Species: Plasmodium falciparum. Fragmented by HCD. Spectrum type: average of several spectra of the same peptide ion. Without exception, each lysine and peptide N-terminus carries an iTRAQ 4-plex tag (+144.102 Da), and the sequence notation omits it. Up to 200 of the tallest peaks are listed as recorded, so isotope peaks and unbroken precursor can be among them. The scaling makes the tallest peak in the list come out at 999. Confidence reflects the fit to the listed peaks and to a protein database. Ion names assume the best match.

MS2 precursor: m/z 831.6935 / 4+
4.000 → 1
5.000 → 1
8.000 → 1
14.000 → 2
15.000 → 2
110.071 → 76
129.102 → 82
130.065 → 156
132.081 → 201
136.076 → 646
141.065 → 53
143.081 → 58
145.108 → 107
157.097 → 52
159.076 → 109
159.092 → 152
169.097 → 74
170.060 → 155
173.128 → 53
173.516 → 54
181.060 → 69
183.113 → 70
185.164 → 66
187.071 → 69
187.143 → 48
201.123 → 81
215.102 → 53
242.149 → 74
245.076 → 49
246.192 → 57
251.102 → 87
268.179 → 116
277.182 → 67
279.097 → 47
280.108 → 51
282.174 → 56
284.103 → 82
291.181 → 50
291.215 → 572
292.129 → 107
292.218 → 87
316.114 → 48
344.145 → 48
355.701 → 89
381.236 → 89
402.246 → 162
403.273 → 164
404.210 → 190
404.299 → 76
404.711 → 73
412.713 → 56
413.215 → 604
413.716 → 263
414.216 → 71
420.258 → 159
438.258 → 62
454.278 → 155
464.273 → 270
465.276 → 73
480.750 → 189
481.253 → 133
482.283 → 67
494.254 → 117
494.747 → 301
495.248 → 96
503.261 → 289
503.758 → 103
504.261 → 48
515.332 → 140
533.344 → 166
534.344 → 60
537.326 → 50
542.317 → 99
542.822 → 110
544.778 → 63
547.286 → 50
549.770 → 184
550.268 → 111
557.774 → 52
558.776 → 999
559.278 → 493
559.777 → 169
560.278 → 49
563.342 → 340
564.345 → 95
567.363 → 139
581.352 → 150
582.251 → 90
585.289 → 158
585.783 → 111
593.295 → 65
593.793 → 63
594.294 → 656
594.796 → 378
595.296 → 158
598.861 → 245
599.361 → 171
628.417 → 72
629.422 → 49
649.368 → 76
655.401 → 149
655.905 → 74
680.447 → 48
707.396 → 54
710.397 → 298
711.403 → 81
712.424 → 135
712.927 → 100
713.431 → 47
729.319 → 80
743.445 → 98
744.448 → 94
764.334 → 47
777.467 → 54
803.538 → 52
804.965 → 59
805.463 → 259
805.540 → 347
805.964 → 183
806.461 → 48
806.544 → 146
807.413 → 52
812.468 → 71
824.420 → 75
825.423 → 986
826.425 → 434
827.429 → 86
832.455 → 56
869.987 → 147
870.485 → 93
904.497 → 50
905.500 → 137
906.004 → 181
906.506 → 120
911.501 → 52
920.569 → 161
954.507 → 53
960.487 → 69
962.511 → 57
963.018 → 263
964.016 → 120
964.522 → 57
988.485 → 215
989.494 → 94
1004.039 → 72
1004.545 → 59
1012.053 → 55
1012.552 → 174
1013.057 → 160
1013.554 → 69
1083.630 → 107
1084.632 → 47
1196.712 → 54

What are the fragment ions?
y1 at 291.215, y2 at 420.258, y3 at 533.344, y4 at 805.540, y4^2+ at 403.273, y5 at 920.569, y6 at 1083.630, y6^2+ at 542.317, y7 at 1196.712, y7^2+ at 598.861, y8^2+ at 655.401, y9^2+ at 712.424, y10^2+ at 805.463, y11^2+ at 869.987, y12^2+ at 905.500, y13^2+ at 963.018, y14^2+ at 1012.552, b2 at 381.236, b3 at 482.283, b4 at 581.352, b4^2+ at 291.181, b5 at 710.397, b5^2+ at 355.701, b6 at 825.423, b6^2+ at 413.215, b7 at 988.485, b7^2+ at 494.747, b8^2+ at 558.776, b9^2+ at 594.294, y2-H2O at 402.246, y3-H2O at 515.332, y13-NH3^2+ at 954.507, y14-NH3^2+ at 1004.039, b3-H2O at 464.273, b4-H2O at 563.342, b4-H2O^2+ at 282.174, b6-H2O at 807.413, b6-H2O^2+ at 404.210, b8-H2O^2+ at 549.770, b9-H2O^2+ at 585.289, b9-NH3^2+ at 585.783, a7 at 960.487, int(DA-CO) at 159.076, int(TV-CO) at 173.128, int(TV-H2O) at 183.113, int(DA) at 187.071, int(TV) at 201.123, int(VD) at 215.102, int(ED) at 245.076, int(DY-CO) at 251.102, int(DY) at 279.097, int(YQ) at 292.129, int(DAE) at 316.114, int(VED) at 344.145, int(WNI) at 414.216, imm H at 110.071, imm Y at 136.076, imm W at 159.092, whole tag at 145.108, y1 M+1 at 292.218, b6-H2O^2+ M+1 at 404.711, b6^2+ M+1 at 413.716, b3-H2O M+1 at 465.276, b7^2+ M+1 at 495.248, y3 M+1 at 534.344, y6^2+ M+1 at 542.822, b8-H2O^2+ M+1 at 550.268, b8^2+ M+1 at 559.278, b8^2+ M+2 at 559.777, b8^2+ M+3 at 560.278, b4-H2O M+1 at 564.345, b9^2+ M+1 at 594.796, b9^2+ M+2 at 595.296, y7^2+ M+1 at 599.361, y8^2+ M+1 at 655.905, b5 M+1 at 711.403, y9^2+ M+1 at 712.927, y9^2+ M+2 at 713.431, y10^2+ M+1 at 805.964, y10^2+ M+2 at 806.461, y4 M+1 at 806.544, b6 M+1 at 826.425, b6 M+2 at 827.429, y11^2+ M+1 at 870.485, y12^2+ M+1 at 906.004, y12^2+ M+2 at 906.506, b7 M+1 at 989.494, y14-NH3^2+ M+1 at 1004.545, y14^2+ M+1 at 1013.057, y14^2+ M+2 at 1013.554, y6 M+1 at 1084.632

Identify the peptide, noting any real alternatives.
VHTVEDYQAIVDAEWNILYDKLEK
Reliability: 0.99
Lower-ranked matches: none

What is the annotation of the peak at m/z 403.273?
The signal at m/z 403.273 is annotated y4^2+: the last 4 residues (KLEK), charge 2+.